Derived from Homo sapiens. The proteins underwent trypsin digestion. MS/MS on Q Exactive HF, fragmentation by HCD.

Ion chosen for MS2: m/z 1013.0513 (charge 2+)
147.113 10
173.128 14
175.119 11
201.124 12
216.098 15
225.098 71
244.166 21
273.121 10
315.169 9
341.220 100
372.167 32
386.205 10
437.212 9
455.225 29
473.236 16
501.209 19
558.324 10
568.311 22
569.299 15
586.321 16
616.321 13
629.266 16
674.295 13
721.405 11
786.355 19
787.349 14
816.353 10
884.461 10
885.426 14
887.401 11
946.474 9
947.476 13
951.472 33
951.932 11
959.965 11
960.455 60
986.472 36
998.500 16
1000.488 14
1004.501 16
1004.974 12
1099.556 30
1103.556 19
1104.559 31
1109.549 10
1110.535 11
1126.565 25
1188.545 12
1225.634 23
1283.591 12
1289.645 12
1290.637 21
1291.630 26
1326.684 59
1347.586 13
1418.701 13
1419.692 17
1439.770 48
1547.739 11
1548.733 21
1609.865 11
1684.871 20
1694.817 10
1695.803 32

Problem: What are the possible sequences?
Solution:
#1 SLNTGIITVQNYGSHVPPK, 99%

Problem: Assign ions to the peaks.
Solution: 147.113 y1, 173.128 a2, 201.124 b2, 244.166 y2, 273.121 int NTG, 315.169 b3, 341.220 y3, 386.205 int LNTG, 455.225 b5-18, 473.236 b5, 558.324 a6, 568.311 b6-18, 569.299 b6-17, 586.321 b6, 721.405 y7, 884.461 y8, 998.500 y9, 1109.549 y10-17, 1126.565 y10, 1225.634 y11, 1326.684 y12, 1439.770 y13, 1609.865 y15, 1684.871 b16